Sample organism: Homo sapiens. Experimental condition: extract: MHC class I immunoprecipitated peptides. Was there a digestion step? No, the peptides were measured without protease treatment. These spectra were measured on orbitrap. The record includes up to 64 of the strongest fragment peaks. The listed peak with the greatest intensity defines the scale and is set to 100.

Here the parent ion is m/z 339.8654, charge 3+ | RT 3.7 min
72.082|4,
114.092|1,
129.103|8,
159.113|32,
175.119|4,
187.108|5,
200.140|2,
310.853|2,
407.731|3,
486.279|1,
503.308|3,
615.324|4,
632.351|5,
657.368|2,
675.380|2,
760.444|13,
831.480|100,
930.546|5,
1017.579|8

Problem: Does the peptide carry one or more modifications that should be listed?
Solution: No, there is none to report.

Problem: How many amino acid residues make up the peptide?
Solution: 9 amino acid residues.

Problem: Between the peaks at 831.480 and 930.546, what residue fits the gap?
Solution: Subtraction gives 99.066, which matches the residue mass of valine (V) (99.068).

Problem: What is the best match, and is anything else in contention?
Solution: SVAKETARR
How sure: 99%

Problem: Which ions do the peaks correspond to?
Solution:
m/z 72.08: immonium V
m/z 159.11: a2
m/z 175.12: y1
m/z 187.11: b2
m/z 200.14: int(AK)
m/z 310.85: y8^3+
m/z 407.73: y7-NH3^2+
m/z 486.28: y4-NH3
m/z 503.31: y4
m/z 615.32: y5-NH3
m/z 632.35: y5
m/z 760.44: y6
m/z 831.48: y7
m/z 930.55: y8
m/z 1017.58: p